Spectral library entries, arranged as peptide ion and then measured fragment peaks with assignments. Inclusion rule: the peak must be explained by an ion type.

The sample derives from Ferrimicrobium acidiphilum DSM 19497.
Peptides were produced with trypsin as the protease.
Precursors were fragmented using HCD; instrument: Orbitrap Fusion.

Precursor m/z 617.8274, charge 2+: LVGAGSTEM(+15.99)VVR
175.119 = 6% y1, 185.165 = 52% a2, 213.160 = 19% b2, 270.182 = 11% b3, 502.743 = 7% y10-H2O²⁺, 750.382 = 8% y6, 830.442 = 12% y8-CH4SO, 837.414 = 14% y7, 894.441 = 34% y8, 958.501 = 47% y10-CH4SO,
965.472 = 6% y9, 1022.497 = 100% y10
Chance of being right: 99%

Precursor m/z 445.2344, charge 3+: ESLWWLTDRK
130.086 = 4% y1-NH3, 147.112 = 5% y1, 152.110 = 4% y2²⁺, 159.092 = 94% W immonium, 199.071 = 9% b2-H2O, 260.147 = 8% y4²⁺, 272.176 = 21% internal LW-CO, 300.170 = 16% internal LW, 303.215 = 22% y2, 316.691 = 16% y5²⁺,
345.173 = 17% internal WW-CO, 373.167 = 13% internal WW, 401.219 = 25% y3-NH3, 409.732 = 44% y6²⁺, 418.242 = 14% y3, 494.257 = 24% y7-NH3²⁺, 498.238 = 18% b4-H2O, 502.771 = 55% y7²⁺, 519.291 = 90% y4, 559.311 = 9% y8²⁺,
632.376 = 100% y5, 818.456 = 61% y6
Chance of being right: 99%

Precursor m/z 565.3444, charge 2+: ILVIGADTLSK
199.180 = 45% a2, 227.176 = 82% b2, 326.244 = 35% b3, 634.342 = 12% y6, 691.365 = 79% y7, 804.449 = 100% y8, 903.517 = 99% y9, 1016.591 = 17% y10
Chance of being right: 99%

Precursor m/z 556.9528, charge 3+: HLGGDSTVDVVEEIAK
187.108 = 11% internal VD-CO, 215.102 = 9% internal VD, 218.149 = 5% y2, 251.151 = 8% b2, 325.649 = 9% b7-H2O²⁺, 331.235 = 7% y3, 334.654 = 6% b7²⁺, 344.697 = 7% y6²⁺, 375.184 = 7% b8-H2O²⁺, 460.277 = 9% y4,
480.224 = 13% b5, 549.243 = 14% b6-H2O, 567.258 = 13% b6, 589.321 = 42% y5, 650.292 = 54% b7-H2O, 668.304 = 50% b7, 688.390 = 88% y6, 767.367 = 15% b8, 787.462 = 29% y7, 882.399 = 56% b9,
902.487 = 100% y8, 981.469 = 22% b10, 1001.557 = 8% y9
Chance of being right: 99%